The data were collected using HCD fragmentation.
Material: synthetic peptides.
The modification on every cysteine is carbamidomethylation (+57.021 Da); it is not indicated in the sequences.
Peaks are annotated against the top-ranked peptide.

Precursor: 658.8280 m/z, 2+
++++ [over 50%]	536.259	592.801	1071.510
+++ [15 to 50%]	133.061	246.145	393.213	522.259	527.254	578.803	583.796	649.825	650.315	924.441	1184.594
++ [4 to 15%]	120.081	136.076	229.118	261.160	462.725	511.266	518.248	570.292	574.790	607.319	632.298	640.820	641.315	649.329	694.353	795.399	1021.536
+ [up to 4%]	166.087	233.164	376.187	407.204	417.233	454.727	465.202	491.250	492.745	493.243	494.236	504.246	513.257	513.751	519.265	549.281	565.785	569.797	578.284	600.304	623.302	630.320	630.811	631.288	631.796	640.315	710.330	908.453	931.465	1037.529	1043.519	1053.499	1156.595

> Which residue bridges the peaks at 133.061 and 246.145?
The gap comes to 113.084. The residue that fits is leucine or isoleucine (L/I), residue mass 113.084.

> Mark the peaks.
133.061: y1 +N; 246.145: y2 +L; 393.213: y3 +F; 522.259: y4 +E; 623.302: y5 +T; 710.330: y6 +S; 407.204: b3 +YSR; 494.236: b4 +S; 607.319: b5 +L; 694.353: b6 +S; 795.399: b7 +T; 924.441: b8 +E; 462.725: b8^2+; 1071.510: b9 +F; 536.259: b9^2+; 1184.594: b10 +L; 592.801: b10^2+; 229.118: y2-NH3; 376.187: y3-NH3; 504.246: y4-H2O; 1053.499: b9-H2O; 527.254: b9-H2O^2+; 583.796: b10-H2O^2+; 1043.519: a9; 1156.595: a10; 649.825: precursor-H2O^2+; 650.315: precursor-NH3^2+; 233.164: int(FL-CO); 261.160: int(FL); 491.250: int(TEFL); 120.081: imm. F; 136.076: imm. Y

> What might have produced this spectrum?
#1 YSRSLSTEFLN (prob. 99%)

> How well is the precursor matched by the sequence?
The calculated m/z is 658.8277, so the error is +0.5 ppm.

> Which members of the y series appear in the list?
y1, y2, y3, y4, y5 and y6.